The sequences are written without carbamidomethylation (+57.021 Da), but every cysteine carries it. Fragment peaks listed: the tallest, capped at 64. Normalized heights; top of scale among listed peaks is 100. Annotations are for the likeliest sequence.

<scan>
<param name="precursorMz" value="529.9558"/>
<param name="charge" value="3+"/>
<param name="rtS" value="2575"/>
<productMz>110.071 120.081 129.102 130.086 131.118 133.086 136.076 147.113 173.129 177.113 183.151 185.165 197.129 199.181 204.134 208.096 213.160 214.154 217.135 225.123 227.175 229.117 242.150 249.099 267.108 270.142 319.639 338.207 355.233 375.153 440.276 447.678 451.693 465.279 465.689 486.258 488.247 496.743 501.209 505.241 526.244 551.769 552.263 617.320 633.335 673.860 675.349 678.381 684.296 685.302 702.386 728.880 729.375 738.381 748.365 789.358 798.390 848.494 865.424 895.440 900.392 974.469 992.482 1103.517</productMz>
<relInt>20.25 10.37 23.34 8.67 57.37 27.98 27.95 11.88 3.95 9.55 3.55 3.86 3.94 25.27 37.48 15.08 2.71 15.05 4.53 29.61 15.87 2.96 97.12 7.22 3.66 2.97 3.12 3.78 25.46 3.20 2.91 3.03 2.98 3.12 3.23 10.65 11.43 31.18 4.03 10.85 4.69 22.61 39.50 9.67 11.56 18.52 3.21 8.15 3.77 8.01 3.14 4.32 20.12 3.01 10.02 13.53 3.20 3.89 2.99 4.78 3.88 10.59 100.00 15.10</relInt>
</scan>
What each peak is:
  147.11 y1 +K
  204.13 y2 +G
  505.24 y4 +WD
  633.34 y5 +K
  748.37 y6 +D
  895.44 y7 +F
  992.48 y8 +P
  496.74 y8^2
  617.32 y10^2 +LQ
  673.86 y11^2 +I
  242.15 b2 +LQ
  355.23 b3 +I
  129.10 y1-H2O
  130.09 y1-NH3
  974.47 y8-H2O
  1103.52 y9-NH3
  551.77 y9-H2O^2
  552.26 y9-NH3^2
  728.88 y12-H2O^2
  729.38 y12-NH3^2
  225.12 b2-NH3
  338.21 b3-NH3
  214.15 a2
  199.18 int. IL-CO
  227.18 int. IL
  488.25 int. PFDK
  789.36 int. PFDKWD
  120.08 immonium F
Best match: LQILQPFDKWDGK - 99%
Modifications: none; Molecular formula: C75H114N18O20; Mass error: -0.1 ppm; Cleavages seen: 9 of 12; From protein: Aconitate hydratase, mitochondrial (NEZAVI_LOCUS6072, A0A9P0H5S3); Neutral mass: 1586.846 Da

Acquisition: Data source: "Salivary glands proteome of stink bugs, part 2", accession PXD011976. In terms of species, the sample is from Nezara viridula. Experimental condition: material: salivary glands; sex and stage: mature female; extract: soluble protein extract, trypsin digest. The digest was prepared with trypsin. The mass spectrometer used for acquisition was Q Exactive Plus.